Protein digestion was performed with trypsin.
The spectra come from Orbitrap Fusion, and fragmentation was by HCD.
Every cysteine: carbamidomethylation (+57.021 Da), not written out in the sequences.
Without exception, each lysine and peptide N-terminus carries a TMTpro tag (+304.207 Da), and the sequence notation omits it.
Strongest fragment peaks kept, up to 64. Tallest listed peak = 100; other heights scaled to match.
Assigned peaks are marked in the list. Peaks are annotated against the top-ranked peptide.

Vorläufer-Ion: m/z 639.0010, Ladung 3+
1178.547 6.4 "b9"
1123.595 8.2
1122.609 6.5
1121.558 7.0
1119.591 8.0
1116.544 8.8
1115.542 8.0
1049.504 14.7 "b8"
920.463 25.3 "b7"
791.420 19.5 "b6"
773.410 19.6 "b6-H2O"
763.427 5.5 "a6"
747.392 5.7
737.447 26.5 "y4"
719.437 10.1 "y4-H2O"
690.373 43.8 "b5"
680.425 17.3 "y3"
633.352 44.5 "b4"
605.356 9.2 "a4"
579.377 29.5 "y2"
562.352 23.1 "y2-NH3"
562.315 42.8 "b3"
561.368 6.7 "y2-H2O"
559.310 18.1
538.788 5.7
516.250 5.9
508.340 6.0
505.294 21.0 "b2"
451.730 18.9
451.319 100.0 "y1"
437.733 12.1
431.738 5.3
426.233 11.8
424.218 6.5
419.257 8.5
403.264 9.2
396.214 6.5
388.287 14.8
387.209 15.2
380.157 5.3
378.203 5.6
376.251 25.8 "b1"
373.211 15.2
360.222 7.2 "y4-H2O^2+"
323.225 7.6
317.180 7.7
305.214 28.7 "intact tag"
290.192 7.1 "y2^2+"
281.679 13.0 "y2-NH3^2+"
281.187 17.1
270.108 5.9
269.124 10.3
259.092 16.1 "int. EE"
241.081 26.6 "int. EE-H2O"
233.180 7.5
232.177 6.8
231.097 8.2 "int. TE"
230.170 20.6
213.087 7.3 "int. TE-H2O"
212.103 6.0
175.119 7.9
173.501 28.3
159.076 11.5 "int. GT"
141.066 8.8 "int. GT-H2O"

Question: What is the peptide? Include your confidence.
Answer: AEGAGTEEEGTQK, probability 99%

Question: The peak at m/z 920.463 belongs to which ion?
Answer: m/z 920.463: b7, the first 7 residues (AEGAGTE), charge 1+.

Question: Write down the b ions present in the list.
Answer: b1, b2, b3, b4, b5, b6, b7, b8 and b9.

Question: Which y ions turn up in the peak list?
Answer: y1, y2, y3 and y4.